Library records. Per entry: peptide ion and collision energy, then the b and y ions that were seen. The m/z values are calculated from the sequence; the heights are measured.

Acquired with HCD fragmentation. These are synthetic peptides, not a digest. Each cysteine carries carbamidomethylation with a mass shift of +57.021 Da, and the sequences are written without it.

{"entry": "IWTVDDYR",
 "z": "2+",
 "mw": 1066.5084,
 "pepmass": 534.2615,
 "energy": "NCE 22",
 "mz_array": [300.1707, 338.1823, 401.2183, 453.2092, 477.7194, 568.2361, 667.3046, 730.3406, 768.3522, 954.4316],
 "intensity_array": [4799, 1400, 700, 200, 1000, 1000, 1400, 200, 9999, 1100],
 "ann": ["b2", "y2", "b3", "y3", "y7(2+)", "y4", "y5", "b6", "y6", "y7"]}

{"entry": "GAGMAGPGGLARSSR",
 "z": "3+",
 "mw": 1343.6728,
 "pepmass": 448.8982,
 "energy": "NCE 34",
 "mz_array": [129.0659, 175.1190, 186.0873, 317.1278, 349.1830, 373.7170, 402.2278, 450.7541, 479.2649, 514.7834, 580.3036, 608.8144],
 "intensity_array": [1500, 1400, 2199, 200, 200, 100, 400, 2700, 7201, 9999, 900, 3899],
 "ann": ["b2", "y1", "b3", "b4", "y3", "y7(2+)", "y8(2+)", "y9(2+)", "y10(2+)", "y11(2+)", "y12(2+)", "y13(2+)"]}

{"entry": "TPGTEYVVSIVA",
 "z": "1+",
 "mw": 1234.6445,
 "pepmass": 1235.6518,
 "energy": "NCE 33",
 "mz_array": [256.1292, 357.1768, 486.2195, 649.2828, 748.3512, 847.4196, 934.4517],
 "intensity_array": [5898, 3899, 5400, 7997, 9999, 3100, 1899],
 "ann": ["b3", "b4", "b5", "b6", "b7", "b8", "b9"]}

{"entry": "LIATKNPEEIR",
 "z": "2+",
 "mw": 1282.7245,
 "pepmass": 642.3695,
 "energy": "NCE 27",
 "mz_array": [175.1190, 227.1754, 288.2030, 298.2125, 399.2602, 417.2456, 443.2431, 493.7669, 527.3552, 529.2855, 585.8275, 641.3981, 643.3409, 757.3839, 867.4935, 885.4789, 986.5266, 996.5360, 1057.5636, 1109.6201],
 "intensity_array": [1200, 4299, 2700, 1600, 1600, 500, 1000, 2500, 1100, 9999, 2400, 2400, 6699, 8398, 200, 3100, 3200, 800, 6601, 200],
 "ann": ["y1", "b2", "y2", "b3", "b4", "y3", "y7(2+)", "y8(2+)", "b5", "y9(2+)", "y10(2+)", "b6", "y5", "y6", "b8", "y7", "y8", "b9", "y9", "b10"]}

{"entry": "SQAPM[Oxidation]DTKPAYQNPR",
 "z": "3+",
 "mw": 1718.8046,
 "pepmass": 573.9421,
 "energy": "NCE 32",
 "mz_array": [175.1190, 216.0979, 272.1717, 287.1350, 386.2146, 423.2169, 487.2643, 514.2732, 537.7881, 595.3016, 668.8193, 677.3365, 717.3457, 748.3737, 752.8643, 845.4265, 973.5214, 1074.5691],
 "intensity_array": [200, 8798, 500, 2199, 500, 2099, 300, 800, 700, 900, 2099, 1200, 9599, 900, 6298, 9999, 800, 1000],
 "ann": ["y1", "b2", "y2", "b3", "y3", "y7(2+)", "y8(2+)", "y4", "y9(2+)", "y10(2+)", "y11(2+)", "y5", "y12(2+)", "y6", "y13(2+)", "y7", "y8", "y9"]}

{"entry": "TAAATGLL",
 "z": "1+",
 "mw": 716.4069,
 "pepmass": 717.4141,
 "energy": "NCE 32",
 "mz_array": [173.0921, 244.1292, 315.1663, 403.2551, 416.2140, 473.2354, 586.3195],
 "intensity_array": [4699, 9999, 5400, 3000, 2400, 2300, 2400],
 "ann": ["b2", "b3", "b4", "y4", "b5", "b6", "b7"]}

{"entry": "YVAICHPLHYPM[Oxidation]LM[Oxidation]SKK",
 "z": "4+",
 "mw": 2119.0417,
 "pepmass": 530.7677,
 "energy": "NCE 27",
 "mz_array": [147.1128, 263.1390, 334.1761, 433.7274, 459.5737, 505.2600, 509.2752, 515.2590, 546.2764, 558.6035, 583.7885, 596.2982, 619.9772, 653.0001, 688.8569, 757.3864, 837.4017, 866.4474, 893.9437],
 "intensity_array": [400, 1700, 200, 800, 200, 100, 700, 500, 200, 900, 200, 700, 9999, 1899, 800, 500, 700, 600, 200],
 "ann": ["y1", "b2", "b3", "y7(2+)", "y11(3+)", "y12(3+)", "y4", "y8(2+)", "b9(2+)", "y13(3+)", "y9(2+)", "y14(3+)", "y15(3+)", "y16(3+)", "y11(2+)", "y12(2+)", "y13(2+)", "y7", "y14(2+)"]}